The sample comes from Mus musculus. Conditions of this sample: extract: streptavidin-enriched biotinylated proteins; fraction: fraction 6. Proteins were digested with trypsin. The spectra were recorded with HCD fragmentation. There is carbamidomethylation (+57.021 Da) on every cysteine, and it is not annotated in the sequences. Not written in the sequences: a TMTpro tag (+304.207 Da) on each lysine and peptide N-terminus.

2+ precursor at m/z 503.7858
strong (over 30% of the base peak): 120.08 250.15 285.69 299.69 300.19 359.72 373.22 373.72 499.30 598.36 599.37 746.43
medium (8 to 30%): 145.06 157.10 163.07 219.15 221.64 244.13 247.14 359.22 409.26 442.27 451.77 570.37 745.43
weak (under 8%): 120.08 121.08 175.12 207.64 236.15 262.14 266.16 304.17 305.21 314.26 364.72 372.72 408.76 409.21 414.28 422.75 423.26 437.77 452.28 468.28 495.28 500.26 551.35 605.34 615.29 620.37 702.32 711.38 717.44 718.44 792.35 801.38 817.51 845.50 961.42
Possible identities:
- HGVFVGS (confidence 0.95)
Mods: only the fixed ones | Precursor mass error: +0.2 ppm | Matched intensity: 30% | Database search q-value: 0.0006 | Species: Mus musculus
Peak identities: 163.07 y2, 262.14 y3, 409.21 y4, 442.27 b1, 499.30 b2, 598.36 b3, 745.43 b4, 373.22 b4++, 422.75 b5++, 145.06 y2-H2O, 244.13 y3-H2O, 414.28 a1, 570.37 a3, 717.44 a4, 304.17 int. GVF, 120.08 F immonium, 305.21 whole tag